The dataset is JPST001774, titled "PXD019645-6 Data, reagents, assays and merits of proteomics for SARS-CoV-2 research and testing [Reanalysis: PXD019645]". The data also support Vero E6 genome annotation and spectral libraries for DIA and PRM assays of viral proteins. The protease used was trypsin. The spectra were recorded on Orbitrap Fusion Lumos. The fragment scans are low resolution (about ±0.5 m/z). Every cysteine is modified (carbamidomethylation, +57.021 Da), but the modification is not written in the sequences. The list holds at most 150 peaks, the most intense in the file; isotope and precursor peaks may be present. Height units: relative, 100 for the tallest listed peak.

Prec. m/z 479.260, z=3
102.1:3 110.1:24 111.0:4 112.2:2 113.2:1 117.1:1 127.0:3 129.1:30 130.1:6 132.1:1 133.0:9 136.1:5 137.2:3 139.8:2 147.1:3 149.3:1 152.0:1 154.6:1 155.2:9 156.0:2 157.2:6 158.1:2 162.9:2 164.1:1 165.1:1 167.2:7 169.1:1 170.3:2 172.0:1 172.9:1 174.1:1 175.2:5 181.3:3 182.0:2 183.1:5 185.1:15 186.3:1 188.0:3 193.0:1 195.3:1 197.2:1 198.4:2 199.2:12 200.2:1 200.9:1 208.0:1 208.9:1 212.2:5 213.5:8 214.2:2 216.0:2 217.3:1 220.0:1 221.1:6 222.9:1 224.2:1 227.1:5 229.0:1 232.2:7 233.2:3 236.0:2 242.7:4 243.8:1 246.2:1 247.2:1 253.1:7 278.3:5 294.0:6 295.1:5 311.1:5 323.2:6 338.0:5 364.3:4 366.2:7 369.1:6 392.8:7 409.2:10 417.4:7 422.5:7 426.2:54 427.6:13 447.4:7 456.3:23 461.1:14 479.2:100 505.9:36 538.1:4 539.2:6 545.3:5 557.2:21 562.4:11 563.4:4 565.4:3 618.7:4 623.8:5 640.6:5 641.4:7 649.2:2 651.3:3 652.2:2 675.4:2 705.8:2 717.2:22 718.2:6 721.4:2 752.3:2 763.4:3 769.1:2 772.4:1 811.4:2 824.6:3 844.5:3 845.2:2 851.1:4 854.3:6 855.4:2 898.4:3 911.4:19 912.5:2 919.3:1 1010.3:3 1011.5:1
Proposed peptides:
- KALIVGHCMPGPR (confidence 99%)
PTMs: only the fixed ones
Molecular formula: C62H106N20O15S2
Calculated monoisotopic mass: 1434.7588 Da
Share of listed intensity explained: 38%
Cleavages seen: 7 of 12
Residues the ladder does not order: K1-A2, I4-V5, M9-P12
Labelled peaks: 175.2 y1 | 557.2 y5 | 717.2 y6 | 854.3 y7 | 427.6 y7++ | 911.4 y8 | 456.3 y8++ | 562.4 y10++ | 618.7 y11++ | 157.2 b3++ | 539.2 y5-H2O | 183.1 b2-NH3 | 545.3 b10-H2O++ | 213.5 y4++ or b4++ | 409.2 b4-NH3 or y4-NH3 | 426.2 y4 or b4 | 505.9 y9++ or b9++ | 110.1 imm H | 718.2 y6 isotope | 855.4 y7 isotope | 912.5 y8 isotope